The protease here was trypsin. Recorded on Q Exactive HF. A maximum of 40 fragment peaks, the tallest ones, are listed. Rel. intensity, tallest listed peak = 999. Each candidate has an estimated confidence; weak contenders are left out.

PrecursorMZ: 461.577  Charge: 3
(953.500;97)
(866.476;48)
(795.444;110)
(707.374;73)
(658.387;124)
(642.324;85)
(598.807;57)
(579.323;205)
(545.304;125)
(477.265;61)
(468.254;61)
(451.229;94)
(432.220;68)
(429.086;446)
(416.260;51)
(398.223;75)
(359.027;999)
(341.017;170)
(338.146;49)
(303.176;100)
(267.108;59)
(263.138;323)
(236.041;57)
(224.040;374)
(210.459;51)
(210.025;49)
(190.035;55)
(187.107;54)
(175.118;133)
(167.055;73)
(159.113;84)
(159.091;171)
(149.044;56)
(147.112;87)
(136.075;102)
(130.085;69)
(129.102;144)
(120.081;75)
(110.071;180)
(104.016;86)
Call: VSGWSAHIIEQR
Probability correct: 0.99
Mods: none | Chemical formula: C61H95N19O18 | Calculated monoisotopic mass: 1381.7102 Da | Share of listed intensity explained: 30% | Precursor neutral mass: 1381.709 Da | Residues whose order the peaks leave open: G3-W4
Fragment assignments: Imm-H 110.071, Imm-W 159.091, a2+ 159.113, y1+ 175.118, b2+ 187.107, y2+ 303.176, y6++ 398.223, y3+ 432.220, y8-H2O++ 468.254, y8++ 477.265, y4+ 545.304, y10++ 598.807, y11++ 642.324, y5+ 658.387, y6+ 795.444, y7+ 866.476, y8+ 953.500